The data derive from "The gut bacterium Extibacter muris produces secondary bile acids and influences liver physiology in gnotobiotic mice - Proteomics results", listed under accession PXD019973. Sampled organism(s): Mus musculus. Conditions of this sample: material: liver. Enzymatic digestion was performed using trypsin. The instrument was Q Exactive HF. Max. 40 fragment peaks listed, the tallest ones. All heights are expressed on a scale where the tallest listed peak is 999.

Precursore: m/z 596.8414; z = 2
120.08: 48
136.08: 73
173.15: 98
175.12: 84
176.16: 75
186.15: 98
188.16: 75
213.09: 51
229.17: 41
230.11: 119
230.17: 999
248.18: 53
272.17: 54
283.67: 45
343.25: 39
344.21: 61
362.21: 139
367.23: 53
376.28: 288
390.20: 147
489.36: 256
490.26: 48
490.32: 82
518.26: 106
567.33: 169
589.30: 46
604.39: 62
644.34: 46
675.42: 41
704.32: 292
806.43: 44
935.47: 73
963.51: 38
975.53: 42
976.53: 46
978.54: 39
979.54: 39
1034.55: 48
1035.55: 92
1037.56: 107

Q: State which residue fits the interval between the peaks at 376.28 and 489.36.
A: The step is 113.08; leucine or isoleucine (L/I) has residue mass 113.08 and matches it.

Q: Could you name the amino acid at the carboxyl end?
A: Lysine, i.e. K.

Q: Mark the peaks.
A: 376.28 y1; 489.36 y2; 604.39 y3; 675.42 y4; 390.20 b1; 518.26 b3; 589.30 b4; 704.32 b5; 362.21 a1; 490.26 a3; 230.17 cleaved tag

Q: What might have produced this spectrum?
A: (+229.16)-C(+57.02)AGADLK(+229.16) (secure)

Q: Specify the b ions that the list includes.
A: b1, b3, b4 and b5.

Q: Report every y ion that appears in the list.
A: y1, y2, y3 and y4.

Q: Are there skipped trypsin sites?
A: Zero missed sites.